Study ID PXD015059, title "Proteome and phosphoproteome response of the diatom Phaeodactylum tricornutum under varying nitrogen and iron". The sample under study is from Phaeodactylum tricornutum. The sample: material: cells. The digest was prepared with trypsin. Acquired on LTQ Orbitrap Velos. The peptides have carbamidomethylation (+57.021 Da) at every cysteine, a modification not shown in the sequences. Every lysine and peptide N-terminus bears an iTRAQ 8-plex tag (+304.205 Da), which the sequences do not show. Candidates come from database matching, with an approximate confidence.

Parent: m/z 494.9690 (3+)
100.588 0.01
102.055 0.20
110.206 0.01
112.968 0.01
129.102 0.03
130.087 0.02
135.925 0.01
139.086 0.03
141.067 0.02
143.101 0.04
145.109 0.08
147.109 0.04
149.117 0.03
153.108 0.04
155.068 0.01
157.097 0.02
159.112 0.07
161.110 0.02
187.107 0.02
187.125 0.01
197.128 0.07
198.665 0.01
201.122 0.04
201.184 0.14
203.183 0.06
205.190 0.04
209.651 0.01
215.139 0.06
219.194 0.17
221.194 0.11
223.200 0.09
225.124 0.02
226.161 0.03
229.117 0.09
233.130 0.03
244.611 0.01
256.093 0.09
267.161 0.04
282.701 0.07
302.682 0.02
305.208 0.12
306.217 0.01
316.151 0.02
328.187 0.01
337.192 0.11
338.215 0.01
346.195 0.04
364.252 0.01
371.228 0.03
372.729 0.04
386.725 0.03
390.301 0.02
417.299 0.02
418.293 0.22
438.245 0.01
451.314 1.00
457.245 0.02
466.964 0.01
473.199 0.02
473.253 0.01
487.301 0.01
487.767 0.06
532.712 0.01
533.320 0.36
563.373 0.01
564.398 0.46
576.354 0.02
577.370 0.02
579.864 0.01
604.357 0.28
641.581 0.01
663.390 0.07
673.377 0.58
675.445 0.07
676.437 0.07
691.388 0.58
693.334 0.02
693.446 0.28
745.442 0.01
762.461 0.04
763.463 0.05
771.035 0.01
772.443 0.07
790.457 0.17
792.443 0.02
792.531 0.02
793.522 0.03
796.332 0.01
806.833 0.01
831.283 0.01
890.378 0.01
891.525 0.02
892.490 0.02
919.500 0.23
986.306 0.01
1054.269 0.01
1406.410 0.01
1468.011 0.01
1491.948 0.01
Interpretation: LDASVELK (prob. 99%)
Monoisotopic mass: 1481.8915 Da
Mass error: -4.2 ppm
Share of listed intensity explained: 68%
Bond coverage: 7 of 7
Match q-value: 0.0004
Species: Phaeodactylum tricornutum
Measured neutral mass: 1481.885 Da
Order taken from the database: none
Peak labels:
102.055 immonium E
159.112 internal SV-CO
187.107 internal SV
201.122 internal VE-CO
226.161 y1 2+
229.117 internal VE
282.701 y2 2+
305.208 tag ion
316.151 internal SVE
338.215 y3-H2O 2+
390.301 a1
418.293 b1
451.314 y1
533.320 b2
564.398 y2
604.357 b3
663.390 a4
673.377 b4-H2O
691.388 b4
693.446 y3
762.461 a5
772.443 b5-H2O
790.457 b5
919.500 b6